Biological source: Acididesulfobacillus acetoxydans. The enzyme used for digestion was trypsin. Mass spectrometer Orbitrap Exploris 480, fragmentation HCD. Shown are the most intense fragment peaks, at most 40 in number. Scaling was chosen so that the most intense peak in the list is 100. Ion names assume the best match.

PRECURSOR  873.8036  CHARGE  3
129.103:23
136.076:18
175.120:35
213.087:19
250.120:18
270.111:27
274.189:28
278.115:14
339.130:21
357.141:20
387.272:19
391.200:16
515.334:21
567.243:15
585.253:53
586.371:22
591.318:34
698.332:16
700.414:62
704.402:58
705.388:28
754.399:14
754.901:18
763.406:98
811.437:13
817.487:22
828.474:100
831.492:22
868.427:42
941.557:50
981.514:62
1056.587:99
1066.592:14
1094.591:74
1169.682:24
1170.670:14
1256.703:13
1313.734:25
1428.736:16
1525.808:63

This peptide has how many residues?
The peptide has 23 residues.

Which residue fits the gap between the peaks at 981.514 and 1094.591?
Observed difference: 113.077. Matching residue: leucine or isoleucine (L/I). Residue mass: 113.084.

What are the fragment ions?
175.120 y1 +R, 274.189 y2 +V, 387.272 y3 +I, 515.334 y4 +Q, 586.371 y5 +A, 700.414 y6 +N, 828.474 y7 +Q, 941.557 y8 +I, 1056.587 y9 +D, 1256.703 y11 +SL, 1313.734 y12 +G, 1525.808 y14 +PD, 763.406 y14 2+, 278.115 b2 +NY, 391.200 b3 +L, 868.427 b7, 981.514 b8 +L, 1094.591 b9 +L, 754.399 y14-H2O 2+, 754.901 y14-NH3 2+, 250.120 a2, 213.087 int. PD, 270.111 int. PDG, 357.141 int. PDGS, 585.253 int. PDGSLD, 136.076 imm Y

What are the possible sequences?
NYLKDAYLLPDGSLDIQNAQIVR (0.99)

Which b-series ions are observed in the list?
b2, b3, b7, b8 and b9.